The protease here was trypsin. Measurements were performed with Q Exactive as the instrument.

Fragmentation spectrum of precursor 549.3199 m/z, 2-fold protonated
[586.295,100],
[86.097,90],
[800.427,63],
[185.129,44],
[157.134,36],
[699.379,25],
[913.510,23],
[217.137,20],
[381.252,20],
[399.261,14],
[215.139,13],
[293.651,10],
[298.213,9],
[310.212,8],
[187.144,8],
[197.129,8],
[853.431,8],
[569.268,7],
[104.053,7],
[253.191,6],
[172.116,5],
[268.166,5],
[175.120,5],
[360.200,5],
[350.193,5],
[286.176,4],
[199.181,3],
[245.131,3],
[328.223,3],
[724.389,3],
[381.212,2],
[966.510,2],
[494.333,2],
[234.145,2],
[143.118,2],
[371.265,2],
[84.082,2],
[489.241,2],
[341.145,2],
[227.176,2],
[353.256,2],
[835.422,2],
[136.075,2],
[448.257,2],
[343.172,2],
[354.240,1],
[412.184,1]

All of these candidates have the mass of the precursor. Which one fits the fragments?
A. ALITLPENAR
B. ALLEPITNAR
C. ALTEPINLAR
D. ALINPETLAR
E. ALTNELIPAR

ALITLPENAR, choice A. Matches among the b and y ions: 12 for A, 6 for B, 4 for C, 5 for D and 4 for E.

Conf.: almost certain, 99%
Peak annotations: 86.097 (imm(L/I)), 157.134 (a2), 175.120 (y1), 185.129 (b2), 187.144 (int IT-CO), 197.129 (int IT-H2O), 199.181 (int LI-CO), 215.139 (int IT), 227.176 (int LI), 293.651 (y5 2+), 298.213 (b3), 310.212 (int LIT-H2O), 328.223 (int LIT), 341.145 (int PEN), 343.172 (y3-NH3), 350.193 (y6 2+), 360.200 (y3), 371.265 (a4), 381.252 (b4-H2O), 399.261 (b4), 412.184 (int PENA), 448.257 (y8-H2O 2+), 489.241 (y4), 494.333 (b5-H2O), 569.268 (y5-NH3), 586.295 (y5), 699.379 (y6), 800.427 (y7), 913.510 (y8)
Probable second peptide in the scan: MIEETIFSK (2+, m/z 549.28): 234.145 (y2), 245.131 (b2), 381.212 (y3), 724.389 (y6), 853.431 (y7), 966.510 (y8)